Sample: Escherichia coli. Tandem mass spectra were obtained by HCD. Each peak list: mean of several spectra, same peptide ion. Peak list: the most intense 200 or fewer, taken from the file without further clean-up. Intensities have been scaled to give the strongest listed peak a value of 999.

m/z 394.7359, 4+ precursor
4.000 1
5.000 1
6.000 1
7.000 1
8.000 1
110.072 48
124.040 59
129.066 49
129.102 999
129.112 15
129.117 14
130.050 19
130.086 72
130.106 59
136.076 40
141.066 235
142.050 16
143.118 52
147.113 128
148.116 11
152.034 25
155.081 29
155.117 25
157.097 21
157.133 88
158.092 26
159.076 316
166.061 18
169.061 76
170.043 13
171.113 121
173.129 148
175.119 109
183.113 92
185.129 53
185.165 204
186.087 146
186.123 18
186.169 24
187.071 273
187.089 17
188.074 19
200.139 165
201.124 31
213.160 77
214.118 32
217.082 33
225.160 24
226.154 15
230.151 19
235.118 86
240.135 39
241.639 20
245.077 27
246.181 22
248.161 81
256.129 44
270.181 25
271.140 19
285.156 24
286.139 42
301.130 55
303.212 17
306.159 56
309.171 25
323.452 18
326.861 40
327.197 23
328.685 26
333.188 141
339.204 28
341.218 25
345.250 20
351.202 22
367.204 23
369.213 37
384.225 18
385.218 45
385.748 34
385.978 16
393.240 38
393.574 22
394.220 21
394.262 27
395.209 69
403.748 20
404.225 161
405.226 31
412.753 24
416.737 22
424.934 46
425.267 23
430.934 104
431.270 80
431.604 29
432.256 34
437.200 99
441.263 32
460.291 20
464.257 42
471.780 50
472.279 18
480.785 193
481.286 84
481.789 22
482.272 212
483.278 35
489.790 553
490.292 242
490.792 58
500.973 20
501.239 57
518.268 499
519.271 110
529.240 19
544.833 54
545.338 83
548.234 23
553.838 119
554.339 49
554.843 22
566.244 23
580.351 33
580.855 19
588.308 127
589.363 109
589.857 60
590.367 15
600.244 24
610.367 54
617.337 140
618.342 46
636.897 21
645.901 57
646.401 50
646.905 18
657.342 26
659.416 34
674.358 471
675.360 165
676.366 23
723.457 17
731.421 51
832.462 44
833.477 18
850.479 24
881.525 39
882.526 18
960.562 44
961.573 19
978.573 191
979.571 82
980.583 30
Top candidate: GQ[Deamidated]VLAKPGTIKPHTK
Certainty: 99%
Modified residues: deamidation on Q2; Chemical formula: C71H122N20O20; Theoretical neutral mass: 1574.9144 Da; Bonds covered: 12 of 14; Order not fixed by the main ion series: G1-Q2, L4-A5
Annotated peaks: y1 = 147.113, y2 = 248.161, y3 = 385.218, y4 = 482.272, y4^2+ = 241.639, y5 = 610.367, y6 = 723.457, y7^2+ = 412.753, y8 = 881.525, y8^2+ = 441.263, y9 = 978.573, y9^2+ = 489.790, y9^3+ = 326.861, y10^2+ = 553.838, y12^2+ = 645.901, y12^3+ = 430.934, y12^4+ = 323.452, b2 = 187.071, b3 = 286.139, y1-18 = 129.102, y1-17 = 130.086, y2-18 = 230.151, y3-18 = 367.204, y4-18 = 464.257, y7-18^2+ = 403.748, y8-18^2+ = 432.256, y9-18 = 960.562, y9-18^2+ = 480.785, y10-18^2+ = 544.833, y12-18^2+ = 636.897, b2-18 = 169.061, b2-17 = 170.043, b6-18 = 580.351, b7-18^2+ = 339.204, a2 = 159.076, int PGT = 256.129, int PGTI = 369.213, int KPGT = 384.225, immonium H = 110.072, y1 iso1 = 148.116, b2 iso1 = 188.074, y9^3+ iso1 = 327.197, y12^3+ iso1 = 431.270, y12^3+ iso2 = 431.604, y9-18^2+ iso1 = 481.286, y9-18^2+ iso2 = 481.789, y4 iso1 = 483.278, y9^2+ iso1 = 490.292, y9^2+ iso2 = 490.792, y10^2+ iso1 = 554.339, y10^2+ iso2 = 554.843, y12^2+ iso1 = 646.401, y12^2+ iso2 = 646.905, y8 iso1 = 882.526, y9-18 iso1 = 961.573, y9 iso1 = 979.571, y9 iso2 = 980.583